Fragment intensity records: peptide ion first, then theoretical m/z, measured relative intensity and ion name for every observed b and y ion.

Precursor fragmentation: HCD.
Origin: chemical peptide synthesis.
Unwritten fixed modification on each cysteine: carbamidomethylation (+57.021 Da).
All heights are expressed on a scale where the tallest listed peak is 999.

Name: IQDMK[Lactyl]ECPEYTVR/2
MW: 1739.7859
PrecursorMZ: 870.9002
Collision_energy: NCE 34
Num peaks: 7
175.119 650 y(1)
242.150 430 b(2)
274.187 70 y(2)
357.177 793 b(3)
375.235 194 y(3)
538.298 313 y(4)
764.394 999 y(6)

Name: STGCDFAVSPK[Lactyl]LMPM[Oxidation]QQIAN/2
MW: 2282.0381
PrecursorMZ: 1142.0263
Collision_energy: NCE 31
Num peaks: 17
133.061 149 y(1)
189.087 39 b(2)
204.098 155 y(2)
246.108 43 b(3)
445.241 53 y(4)
573.299 39 y(5)
631.318 36 y(10)^2+
720.334 64 y(6)
808.413 64 y(14)^2+
817.387 999 y(7)
939.460 28 y(16)^2+
948.428 293 y(8)
983.939 35 b(17)^2+
1040.481 14 b(18)^2+
1061.512 265 y(9)
1358.681 287 y(11)
1445.713 190 y(12)

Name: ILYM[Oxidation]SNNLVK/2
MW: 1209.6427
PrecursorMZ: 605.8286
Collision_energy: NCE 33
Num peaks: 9
147.113 999 y(1)
227.175 537 b(2)
246.181 96 y(2)
492.745 120 y(8)^2+
624.306 129 b(5)
674.383 433 y(6)
821.419 422 y(7)
984.482 384 y(8)
1097.566 164 y(9)

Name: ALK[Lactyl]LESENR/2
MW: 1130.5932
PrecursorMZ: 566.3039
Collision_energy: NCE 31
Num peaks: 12
175.119 116 y(1)
185.128 182 b(2)
289.162 66 y(2)
374.185 14 y(6)^2+
385.245 999 b(3)
418.204 51 y(3)
474.243 109 y(7)^2+
498.329 5 b(4)
505.237 100 y(4)
634.279 228 y(5)
747.363 322 y(6)
947.479 196 y(7)

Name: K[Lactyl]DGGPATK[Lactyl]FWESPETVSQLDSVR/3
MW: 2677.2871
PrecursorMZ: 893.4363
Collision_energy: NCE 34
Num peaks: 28
175.119 361 y(1)
187.090 44 b(3)^2+
316.150 115 b(2)
361.219 289 y(3)
373.172 81 b(3)
430.193 92 b(4)
476.246 149 y(4)
589.330 140 y(5)
598.283 57 b(6)
615.820 139 y(11)^2+
659.336 43 y(12)^2+
681.322 158 b(11)^2+
699.331 109 b(7)
717.389 163 y(6)
804.421 801 y(7)
899.447 181 b(8)
903.489 289 y(8)
1004.537 399 y(9)
1046.515 195 b(9)
1102.031 60 b(19)^2+
1133.580 195 y(10)
1230.632 999 y(11)
1232.595 126 b(10)
1317.664 539 y(12)
1361.637 50 b(11)
1446.707 179 y(13)
1448.669 65 b(12)
1632.786 64 y(14)

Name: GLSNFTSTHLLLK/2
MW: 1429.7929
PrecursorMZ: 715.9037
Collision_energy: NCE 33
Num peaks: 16
147.113 624 y(1)
171.113 492 b(2)
258.145 171 b(3)
260.197 312 y(2)
373.281 139 y(3)
486.365 174 y(4)
623.424 137 y(5)
630.851 147 y(11)^2+
724.472 181 y(6)
811.504 424 y(7)
912.551 999 y(8)
1058.526 76 b(10)
1059.620 450 y(9)
1171.611 143 b(11)
1173.663 91 y(10)
1260.695 296 y(11)